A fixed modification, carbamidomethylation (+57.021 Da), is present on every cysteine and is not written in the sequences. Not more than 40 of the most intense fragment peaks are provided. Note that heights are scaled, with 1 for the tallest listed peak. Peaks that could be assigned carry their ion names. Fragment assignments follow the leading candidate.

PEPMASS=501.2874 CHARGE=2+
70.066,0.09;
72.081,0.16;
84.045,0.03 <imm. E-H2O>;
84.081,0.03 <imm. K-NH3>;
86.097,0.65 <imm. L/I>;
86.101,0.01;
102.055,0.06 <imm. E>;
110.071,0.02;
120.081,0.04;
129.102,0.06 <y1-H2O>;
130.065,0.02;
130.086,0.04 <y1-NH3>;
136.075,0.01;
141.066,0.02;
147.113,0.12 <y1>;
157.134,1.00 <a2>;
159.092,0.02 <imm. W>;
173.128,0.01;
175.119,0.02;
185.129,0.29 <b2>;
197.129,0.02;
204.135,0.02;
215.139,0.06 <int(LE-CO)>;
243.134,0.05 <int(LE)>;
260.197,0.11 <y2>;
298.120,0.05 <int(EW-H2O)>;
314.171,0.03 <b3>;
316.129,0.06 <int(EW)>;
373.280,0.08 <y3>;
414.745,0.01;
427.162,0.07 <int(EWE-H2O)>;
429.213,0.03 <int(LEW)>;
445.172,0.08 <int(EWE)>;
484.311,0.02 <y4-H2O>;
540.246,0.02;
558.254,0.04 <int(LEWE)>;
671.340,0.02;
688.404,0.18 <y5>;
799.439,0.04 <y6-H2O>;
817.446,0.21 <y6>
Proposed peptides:
* ALEWEILK: near certain, 99%
Modified residues: none
Precursor error: +0.9 ppm
Backbone bonds with an ion: 5 of 7
From protein: Iron uptake system component EfeO (efeO, Q8XAS6)
Organism: Escherichia coli
Residues whose order the peaks leave open: A1-L2, W4-E5

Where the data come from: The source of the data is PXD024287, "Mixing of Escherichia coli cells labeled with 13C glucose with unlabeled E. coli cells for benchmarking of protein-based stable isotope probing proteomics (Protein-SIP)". organism=Escherichia coli. Sample conditions: strain: K-12; material: cell pellet; medium: M9 minimal medium with glucose. The digesting enzyme was trypsin. The instrument was Q Exactive Plus, and the fragmentation method was HCD.